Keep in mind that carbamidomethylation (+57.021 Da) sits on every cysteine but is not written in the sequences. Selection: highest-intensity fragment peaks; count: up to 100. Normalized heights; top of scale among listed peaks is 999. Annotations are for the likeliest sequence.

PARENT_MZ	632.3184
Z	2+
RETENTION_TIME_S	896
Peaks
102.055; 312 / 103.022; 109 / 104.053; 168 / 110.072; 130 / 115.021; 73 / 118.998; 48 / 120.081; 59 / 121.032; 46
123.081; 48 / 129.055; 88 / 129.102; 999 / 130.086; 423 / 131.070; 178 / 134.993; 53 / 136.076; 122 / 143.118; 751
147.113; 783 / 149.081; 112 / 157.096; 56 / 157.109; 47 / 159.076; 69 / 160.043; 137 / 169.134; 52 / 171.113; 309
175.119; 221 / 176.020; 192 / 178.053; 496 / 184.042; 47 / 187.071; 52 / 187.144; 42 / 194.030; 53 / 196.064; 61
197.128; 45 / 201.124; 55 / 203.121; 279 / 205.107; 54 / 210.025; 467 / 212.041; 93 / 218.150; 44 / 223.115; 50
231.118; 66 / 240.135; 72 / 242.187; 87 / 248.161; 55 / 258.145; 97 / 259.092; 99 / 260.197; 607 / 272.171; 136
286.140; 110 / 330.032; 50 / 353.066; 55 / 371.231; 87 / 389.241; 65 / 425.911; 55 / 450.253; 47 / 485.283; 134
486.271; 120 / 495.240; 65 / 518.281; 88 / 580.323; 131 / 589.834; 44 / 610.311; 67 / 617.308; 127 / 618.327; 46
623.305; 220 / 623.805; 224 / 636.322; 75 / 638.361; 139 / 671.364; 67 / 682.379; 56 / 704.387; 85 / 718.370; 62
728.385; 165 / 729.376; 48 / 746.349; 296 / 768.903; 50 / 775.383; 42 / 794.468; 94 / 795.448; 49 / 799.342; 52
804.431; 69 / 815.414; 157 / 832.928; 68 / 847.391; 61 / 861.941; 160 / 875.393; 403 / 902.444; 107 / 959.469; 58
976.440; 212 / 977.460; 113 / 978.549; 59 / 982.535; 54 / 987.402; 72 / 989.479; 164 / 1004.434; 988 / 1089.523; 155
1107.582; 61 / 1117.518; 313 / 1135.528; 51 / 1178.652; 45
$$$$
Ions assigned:
y1 +K 147.113
y2 +L 260.197
y3 +E 389.241
y4 +E 518.281
b4 486.271
b5 +M 617.308
b6 +E 746.349
b7 +E 875.393
b8 +E 1004.434
b9 +L 1117.518
y1-H2O 129.102
y1-NH3 130.086
y2-H2O 242.187
y3-H2O 371.231
y9-H2O 1089.523
b8-NH3 987.402
a8 976.440
precursor-H2O 2+ 623.305
precursor-NH3 2+ 623.805
immonium E 102.055
immonium M 104.053
ID: RISEMEEELK
Conf.: very strong, 99%
Modifications: none | Elemental formula: C52H90N14O20S | Mass error: +3.6 ppm | Explained intensity: 45% | Bonds covered: 6 of 9 | Protein match: Protein phosphatase 1 regulatory subunit 12A (Ppp1r12a, Q9DBR7) | Species: Mus musculus

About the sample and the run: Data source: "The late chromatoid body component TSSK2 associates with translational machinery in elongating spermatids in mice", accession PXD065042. Material from Mus musculus was analysed. The sample: strain: C57BL/6; material: testis lysate; treatment: anti-TSSK2 immunoprecipitation; extract: co-immunoprecipitation on Protein G beads. Proteins were cut into peptides with trypsin. MS instrument: Q Exactive HF | fragmentation: HCD.